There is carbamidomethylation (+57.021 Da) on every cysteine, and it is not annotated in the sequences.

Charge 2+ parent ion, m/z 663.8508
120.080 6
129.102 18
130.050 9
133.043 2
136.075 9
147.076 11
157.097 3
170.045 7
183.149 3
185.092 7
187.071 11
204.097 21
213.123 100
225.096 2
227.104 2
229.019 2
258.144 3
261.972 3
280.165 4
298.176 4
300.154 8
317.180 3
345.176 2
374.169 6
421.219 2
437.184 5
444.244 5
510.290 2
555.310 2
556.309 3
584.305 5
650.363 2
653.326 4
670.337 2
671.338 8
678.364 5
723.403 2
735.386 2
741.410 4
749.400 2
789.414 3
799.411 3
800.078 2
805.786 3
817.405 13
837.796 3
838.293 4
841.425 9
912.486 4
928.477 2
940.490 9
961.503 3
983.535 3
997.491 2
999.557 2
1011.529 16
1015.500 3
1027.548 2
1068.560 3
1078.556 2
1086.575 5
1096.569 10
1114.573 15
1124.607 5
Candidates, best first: {"KESVPEFPLSPP": 0.99}
PTMs: none
Molecular formula: C62H95N13O19
Theoretical neutral mass: 1325.6867 Da
Error: +0.2 ppm
Explained intensity: 51%
Bond coverage: 7 of 11
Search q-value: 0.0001
Protein's organism: Homo sapiens
Residues whose order the peaks leave open: K1-E2, P5-E6, P8-L9
Assigned peaks: immonium F at 120.080, internal SP-CO at 157.097, internal SP at 185.092, y2 at 213.123, internal PE at 227.104, b2 at 258.144, internal PLS-H2O at 280.165, internal PLS at 298.176, y3 at 300.154, a3 at 317.180, b3 at 345.176, internal PEF at 374.169, b4 at 444.244, y5 at 510.290, internal PEFPL at 584.305, b6 at 670.337, internal PEFPLS at 671.338, a7 at 789.414, b7 at 817.405, b9 at 1027.548, a10 at 1086.575, b10-H2O at 1096.569, b10 at 1114.573

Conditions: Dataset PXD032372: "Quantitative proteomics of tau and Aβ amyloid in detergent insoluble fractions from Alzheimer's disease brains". Source species: Homo sapiens. Sample conditions: material: frontal cortex; clinical group: Alzheimer's disease. Enzymatic digestion was performed using Lys-N. The peptide ions were fragmented by HCD; the mass spectrometer was Orbitrap Eclipse.